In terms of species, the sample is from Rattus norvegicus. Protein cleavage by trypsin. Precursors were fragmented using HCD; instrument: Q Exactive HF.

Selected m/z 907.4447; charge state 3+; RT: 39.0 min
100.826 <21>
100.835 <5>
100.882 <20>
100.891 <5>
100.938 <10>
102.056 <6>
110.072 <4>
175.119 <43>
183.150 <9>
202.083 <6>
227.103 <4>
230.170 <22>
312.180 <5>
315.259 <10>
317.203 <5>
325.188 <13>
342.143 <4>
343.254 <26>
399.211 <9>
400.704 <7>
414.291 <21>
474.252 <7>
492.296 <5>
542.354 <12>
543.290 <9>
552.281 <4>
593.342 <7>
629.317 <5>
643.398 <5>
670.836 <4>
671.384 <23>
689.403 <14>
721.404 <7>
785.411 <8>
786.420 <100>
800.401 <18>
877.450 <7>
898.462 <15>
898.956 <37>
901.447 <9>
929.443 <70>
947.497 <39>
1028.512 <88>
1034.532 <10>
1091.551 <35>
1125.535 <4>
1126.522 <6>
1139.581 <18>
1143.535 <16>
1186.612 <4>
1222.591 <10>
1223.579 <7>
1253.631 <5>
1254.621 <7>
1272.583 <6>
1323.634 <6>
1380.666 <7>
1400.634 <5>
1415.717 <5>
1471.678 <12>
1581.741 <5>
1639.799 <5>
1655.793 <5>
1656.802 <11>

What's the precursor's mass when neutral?
The expression (m/z − 1.00728) × 3 evaluates to 2719.312 Da.

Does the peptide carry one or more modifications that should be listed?
Yes, the peptide is modified: a TMT 6/10/11-plex tag on the N-terminus.

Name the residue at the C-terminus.
That is arginine (R).

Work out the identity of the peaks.
175.119 y1 +R | 492.296 y4 +GFI | 593.342 y5 +T | 721.404 y6 +Q | 947.497 y8 +PE | 474.252 y8^2 | 1034.532 y9 +S | 1091.551 y10 +G | 1222.591 y11 +M | 1323.634 y12 +T | 1380.666 y13 +G | 1581.741 y15 +NS | 317.203 b1 +(tmt)-S | 800.401 b5 | 929.443 b6 +E | 1139.581 b8 +PI | 1253.631 b9 +N | 901.447 a6 | 325.188 internal PIN | 102.056 immonium E | 230.170 cleaved tag

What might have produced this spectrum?
(tmt)-SPEQEEPINSGTMGSPEQTGFIR
Estimated confidence: secure, 99%

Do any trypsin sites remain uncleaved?
Count: 0.

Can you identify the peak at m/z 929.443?
Ion b6 is the peak at m/z 929.443: the first 6 residues (SPEQEE), charge 1+.

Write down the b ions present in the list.
b1, b5, b6, b8 and b9.

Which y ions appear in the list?
y1, y4, y5, y6, y8, y9, y10, y11, y12, y13 and y15.